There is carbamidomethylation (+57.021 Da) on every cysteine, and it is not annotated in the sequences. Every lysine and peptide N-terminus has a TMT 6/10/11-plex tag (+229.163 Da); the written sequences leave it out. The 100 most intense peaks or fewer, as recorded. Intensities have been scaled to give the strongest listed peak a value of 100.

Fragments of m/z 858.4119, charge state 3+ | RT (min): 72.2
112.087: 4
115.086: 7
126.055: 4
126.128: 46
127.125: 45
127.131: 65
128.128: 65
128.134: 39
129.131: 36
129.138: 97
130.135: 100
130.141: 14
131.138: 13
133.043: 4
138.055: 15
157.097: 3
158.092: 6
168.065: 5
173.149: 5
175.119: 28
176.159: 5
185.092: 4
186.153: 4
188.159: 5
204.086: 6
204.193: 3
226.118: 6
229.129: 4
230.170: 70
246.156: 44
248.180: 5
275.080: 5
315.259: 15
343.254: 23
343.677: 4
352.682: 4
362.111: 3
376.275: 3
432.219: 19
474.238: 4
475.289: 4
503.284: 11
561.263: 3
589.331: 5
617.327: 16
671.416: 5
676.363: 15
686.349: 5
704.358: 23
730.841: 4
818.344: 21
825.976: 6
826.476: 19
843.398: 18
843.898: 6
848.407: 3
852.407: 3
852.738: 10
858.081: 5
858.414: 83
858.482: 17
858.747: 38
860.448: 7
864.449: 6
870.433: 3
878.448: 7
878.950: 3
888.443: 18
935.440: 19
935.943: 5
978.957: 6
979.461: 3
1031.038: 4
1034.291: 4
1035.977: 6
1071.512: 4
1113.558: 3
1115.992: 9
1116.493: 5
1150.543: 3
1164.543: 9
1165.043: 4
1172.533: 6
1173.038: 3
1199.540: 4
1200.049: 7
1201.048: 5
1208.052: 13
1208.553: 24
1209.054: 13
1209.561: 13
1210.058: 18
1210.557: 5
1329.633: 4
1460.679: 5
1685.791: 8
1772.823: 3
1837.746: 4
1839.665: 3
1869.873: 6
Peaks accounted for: 130.14 [reporter], 129.14 [reporter], 858.41 [precursor 3+], 230.17 [cleaved tag], 127.13 [reporter], 128.13 [reporter], 126.13 [reporter], 127.13 [reporter], 246.16 [y2], 128.13 [reporter], 858.75 [precursor 3+ iso1], 129.13 [reporter], 175.12 [y1], 704.36 [b4], 343.25 [b1], 818.34 [y7], 935.44 [y15 2+], 432.22 [y4], 843.40 [y13 2+], 888.44 [b6], 617.33 [b3], 315.26 [a1], 676.36 [a4], 130.14 [reporter], 131.14 [reporter], 503.28 [b2], 852.74 [precursor-NH3 3+], 1115.99 [y18 2+], 1164.54 [b17 2+], 1685.79 [y13], 860.45 [a6], 878.45 [b12 2+], 1869.87 [y15], 843.90 [y13 2+ iso1], 978.96 [y16 2+], 226.12 [PQ internal], 158.09 [y1-NH3], 1035.98 [y17 2+], 275.08 [CN internal], 686.35 [b4-H2O], 1460.68 [y11], 935.94 [y15 2+ iso1], 1116.49 [y18 2+ iso1], 589.33 [a3], 1071.51 [b15 2+], 229.13 [y2-NH3], 475.29 [a2], 1165.04 [b17 2+ iso1], 112.09 [Imm-R-NH3], 185.09 [SP internal], 133.04 [Imm-C(cam)], 730.84 [y11 2+], 1329.63 [y10], 1113.56 [b8], 362.11 [CNS internal], 870.43 [b6-H2O], 979.46 [y16 2+ iso1], 852.41 [precursor-H2O 3+], 1772.82 [y14], 878.95 [b12 2+ iso1], 157.10 [SP-CO internal], 561.26 [y5]
Ranking:
1. LCNSPSPQMN(-17.03)GKPCEGEAR 0.70
2. something unlisted 0.30
Precursor neutral mass: 2572.214 Da

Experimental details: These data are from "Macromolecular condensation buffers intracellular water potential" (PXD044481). Material from Mus musculus was analysed. Recorded for this sample: material: primary lung fibroblasts; tmt channels: control, hypoosmotic, hyperosmotic, low temperature, high temperature (duplicates) mixed in one run. Proteins were digested with trypsin. How were the spectra acquired? On Q Exactive, using HCD.